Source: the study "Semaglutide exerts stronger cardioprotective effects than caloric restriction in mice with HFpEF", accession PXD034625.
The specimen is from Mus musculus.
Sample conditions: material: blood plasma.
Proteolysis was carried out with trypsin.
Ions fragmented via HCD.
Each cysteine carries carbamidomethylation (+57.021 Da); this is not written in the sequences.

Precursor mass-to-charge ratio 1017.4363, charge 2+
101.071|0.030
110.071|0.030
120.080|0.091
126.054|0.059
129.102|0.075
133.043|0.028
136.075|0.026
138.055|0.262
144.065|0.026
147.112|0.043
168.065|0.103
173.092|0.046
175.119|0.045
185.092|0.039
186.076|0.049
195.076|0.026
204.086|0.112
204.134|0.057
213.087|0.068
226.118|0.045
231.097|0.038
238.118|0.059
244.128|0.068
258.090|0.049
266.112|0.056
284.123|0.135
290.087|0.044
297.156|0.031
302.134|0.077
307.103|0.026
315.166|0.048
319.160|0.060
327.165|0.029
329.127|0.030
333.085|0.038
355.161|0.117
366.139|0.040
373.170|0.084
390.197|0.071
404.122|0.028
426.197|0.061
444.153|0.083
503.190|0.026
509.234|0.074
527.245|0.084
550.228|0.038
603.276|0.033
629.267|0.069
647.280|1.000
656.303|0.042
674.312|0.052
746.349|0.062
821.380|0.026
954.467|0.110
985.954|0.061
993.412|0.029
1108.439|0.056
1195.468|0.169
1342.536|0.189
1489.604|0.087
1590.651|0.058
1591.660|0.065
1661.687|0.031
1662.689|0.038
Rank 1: ETAAATFFSS[+27.9949]SCVPCADGK [likely, 80%]
What each peak is: y1 (147.112), y2 (204.134), y3 (319.160), y4 (390.197), y5 (550.228), y6 (647.280), y7 (746.349), y9 (993.412), y10 (1108.439), y11 (1195.468), y12 (1342.536), y13 (1489.604), y14 (1590.651), y15 (1661.687), b2 (231.097), b3 (302.134), b4 (373.170), y1-H2O (129.102), y6-H2O (629.267), b2-H2O (213.087), b3-H2O (284.123), b4-H2O (355.161), b5-H2O (426.197), b6-H2O (527.245), b7-H2O (674.312), b8-H2O (821.380), internal TA (173.092), internal TAA-H2O (226.118), internal TAA (244.128), internal PC (258.090), internal TAAA (315.166), internal PCA (329.127), internal CADG (404.122), internal PCAD (444.153), F immonium (120.080), C(cam) immonium (133.043), y14 13C (1591.660), y15 13C (1662.689)